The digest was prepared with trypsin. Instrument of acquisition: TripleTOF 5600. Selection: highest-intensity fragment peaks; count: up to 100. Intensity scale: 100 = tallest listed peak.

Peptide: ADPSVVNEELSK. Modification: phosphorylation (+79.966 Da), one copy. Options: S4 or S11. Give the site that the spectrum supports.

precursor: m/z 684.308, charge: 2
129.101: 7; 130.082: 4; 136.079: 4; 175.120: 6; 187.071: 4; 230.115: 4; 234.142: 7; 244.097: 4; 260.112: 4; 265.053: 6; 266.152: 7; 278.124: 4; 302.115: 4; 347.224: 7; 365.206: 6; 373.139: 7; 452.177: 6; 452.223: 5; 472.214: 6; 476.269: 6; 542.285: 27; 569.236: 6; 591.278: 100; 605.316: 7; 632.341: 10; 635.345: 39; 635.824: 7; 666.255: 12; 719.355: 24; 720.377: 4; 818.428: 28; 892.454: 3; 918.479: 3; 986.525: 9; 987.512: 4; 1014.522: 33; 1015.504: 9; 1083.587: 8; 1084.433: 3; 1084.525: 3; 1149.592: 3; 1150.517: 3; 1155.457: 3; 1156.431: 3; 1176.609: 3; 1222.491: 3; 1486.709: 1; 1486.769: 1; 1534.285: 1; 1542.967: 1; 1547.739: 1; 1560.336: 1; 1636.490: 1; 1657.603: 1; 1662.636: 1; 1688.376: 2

Localized to S4: ADPS(+79.97)VVNEELSK. S4 accounts for y_2 at 234.142, y_6 at 719.355 and y_7 at 818.428, which S11 cannot do.

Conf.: almost certain, 99%
Peak assignments:
y_1-H2O 129.101
b_2 187.071
y_2 234.142
y_3 347.224
y_4 476.269
y_10-H3PO4(2+) 542.285
y_10(2+) 591.278
y_5 605.316
y_6 719.355
y_7 818.428
y_9-H3PO4 986.525
y_10-H3PO4 1083.587